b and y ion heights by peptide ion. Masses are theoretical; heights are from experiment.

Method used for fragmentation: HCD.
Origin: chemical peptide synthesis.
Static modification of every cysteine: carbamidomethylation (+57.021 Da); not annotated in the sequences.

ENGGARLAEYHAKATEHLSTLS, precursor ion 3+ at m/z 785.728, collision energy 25
110.071   3 (Imm-H)
219.134   3 (y2+)
320.182   1 (y3+)
407.214   2 (y4+)
449.723   1 (b9++)
579.312   1 (y11++)
585.274   1 (b6+)
599.784   9 (b11++)
635.302   10 (b12++)
657.357   1 (y6+)
698.358   4 (b7+)
699.350   6 (b13++)
729.373   6 (y13++)
734.868   2 (b14++)
785.392   59 (b15++)
786.399   100 (y7+)
849.913   4 (b16++)
887.447   1 (y8+)
898.438   6 (b9+)
918.443   8 (b17++)
958.484   3 (y9+)
974.985   10 (b18++)
1018.501   3 (b19++)
1061.501   4 (b10+)
1069.025   3 (b20++)
1086.579   3 (y10+)
1157.616   3 (y11+)

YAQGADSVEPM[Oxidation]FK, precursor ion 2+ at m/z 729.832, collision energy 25
147.113   5 (y1+)
235.108   28 (b2+)
294.181   7 (y2+)
363.166   42 (b3+)
420.188   12 (b4+)
441.217   4 (y3+)
484.723   1 (y8++)
491.225   14 (b5+)
538.269   100 (y4+)
548.753   1 (y10++)
606.252   13 (b6+)
612.782   76 (y11++)
648.300   14 (y12++)
667.312   40 (y5+)
693.284   4 (b7+)
766.380   20 (y6+)
792.352   6 (b8+)
853.412   33 (y7+)
921.395   14 (b9+)
968.439   54 (y8+)
1039.476   21 (y9+)
1096.498   84 (y10+)
1165.483   1 (b11+)
1224.557   11 (y11+)
1295.594   3 (y12+)
1312.551   1 (b12+)

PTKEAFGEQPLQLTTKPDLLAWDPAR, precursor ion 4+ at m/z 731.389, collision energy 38
172.108   1 (y3++)
175.119   13 (y1+)
199.108   5 (b2+)
246.156   1 (y2+)
322.661   1 (y5++)
327.203   6 (b3+)
343.209   100 (y3+)
430.711   4 (b8++)
456.245   5 (b4+)
458.236   11 (y4+)
494.740   8 (b9++)
527.282   6 (b5+)
543.267   3 (b10++)
577.304   4 (y10++)
599.809   2 (b11++)
641.351   4 (y11++)
644.315   15 (y5+)
674.351   6 (b6+)
691.875   1 (y12++)
715.352   21 (y6+)
731.372   13 (b7+)
742.399   4 (y13++)
798.941   2 (y14++)
828.436   7 (y7+)
860.415   6 (b8+)
862.970   4 (y15++)
919.512   2 (y16++)
941.520   8 (y8+)
942.499   2 (y25+++)
968.039   3 (y17++)
988.473   11 (b9+)
1056.547   3 (y9+)
1153.600   33 (y10+)
1198.610   1 (b11+)
1281.695   3 (y11+)
1382.743   3 (y12+)
1483.790   4 (y13+)
1596.874   2 (y14+)

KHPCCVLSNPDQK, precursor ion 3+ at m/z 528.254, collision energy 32
147.113   7 (y1+)
244.129   6 (y4++)
262.126   3 (b4++)
266.161   24 (b2+)
275.171   30 (y2+)
301.151   1 (y5++)
342.141   27 (b5++)
363.214   1 (b3+)
390.198   8 (y3+)
391.675   45 (b6++)
401.209   1 (y7++)
448.217   15 (b7++)
487.251   96 (y4+)
491.733   5 (b8++)
523.245   8 (b4+)
548.755   3 (b9++)
601.294   24 (y5+)
610.774   1 (y10++)
654.795   1 (b11++)
659.300   11 (y11++)
683.275   27 (b5+)
688.326   100 (y6+)
718.824   1 (b12++)
782.344   43 (b6+)
801.410   50 (y7+)
895.428   7 (b7+)
900.479   7 (y8+)
982.460   3 (b8+)
1060.509   4 (y9+)
1096.503   3 (b9+)
1220.540   1 (y10+)

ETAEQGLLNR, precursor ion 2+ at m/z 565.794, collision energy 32
175.119   9 (y1+)
231.098   9 (b2+)
289.162   22 (y2+)
302.135   6 (b3+)
350.709   3 (y6++)
402.246   36 (y3+)
431.177   3 (b4+)
515.330   14 (y4+)
572.352   100 (y5+)
616.257   1 (b6+)
700.410   67 (y6+)
829.453   38 (y7+)
900.490   49 (y8+)
1001.537   3 (y9+)

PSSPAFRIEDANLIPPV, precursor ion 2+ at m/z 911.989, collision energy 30
118.086   1 (y1+)
185.092   1 (b2+)
215.139   19 (y2+)
272.124   1 (b3+)
312.192   100 (y3+)
425.276   1 (y4+)
550.772   1 (b10++)
586.291   1 (b11++)
643.312   8 (b12++)
699.854   6 (b13++)
743.383   1 (b7+)
756.396   1 (b14++)
804.923   1 (b15++)
985.510   1 (b9+)
1100.537   4 (b10+)
1171.574   1 (b11+)
1285.617   2 (b12+)
1398.701   6 (b13+)
1511.785   37 (b14+)

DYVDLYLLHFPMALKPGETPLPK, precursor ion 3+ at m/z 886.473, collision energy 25
147.113   2 (y1+)
244.166   37 (y2+)
279.098   43 (b2+)
357.250   1 (y3+)
378.166   13 (b3+)
419.737   9 (y8++)
454.302   6 (y4+)
483.785   9 (y9++)
493.193   23 (b4+)
540.327   2 (y10++)
555.350   5 (y5+)
575.845   2 (y11++)
606.277   17 (b5+)
688.848   3 (b11++)
689.892   12 (y13++)
754.368   3 (b12++)
763.426   18 (y14++)
769.340   14 (b6+)
789.887   5 (b13++)
831.955   38 (y15++)
838.467   100 (y8+)
846.429   3 (b14++)
882.424   13 (b7+)
888.497   30 (y16++)
910.476   2 (b15++)
945.039   27 (y17++)
966.562   7 (y9+)
995.508   7 (b8+)
1026.571   31 (y18++)
1079.646   2 (y10+)
1083.113   9 (y19++)
1132.567   8 (b9+)
1140.627   23 (y20++)
1190.161   12 (y21++)
1207.627   13 (b21++)
1279.636   8 (b10+)
1378.776   8 (y13+)
1507.729   3 (b12+)
1525.845   2 (y14+)
1578.766   6 (b13+)
1691.850   12 (b14+)

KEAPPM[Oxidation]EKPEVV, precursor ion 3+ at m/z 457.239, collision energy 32
118.086   100 (y1+)
217.155   12 (y2+)
258.145   9 (b2+)
329.182   66 (b3+)
426.235   41 (b4+)
443.250   12 (y4+)
523.287   5 (b5+)
577.282   21 (b10++)
626.816   9 (b11++)
670.323   15 (b6+)
799.365   26 (b7+)
927.460   8 (b8+)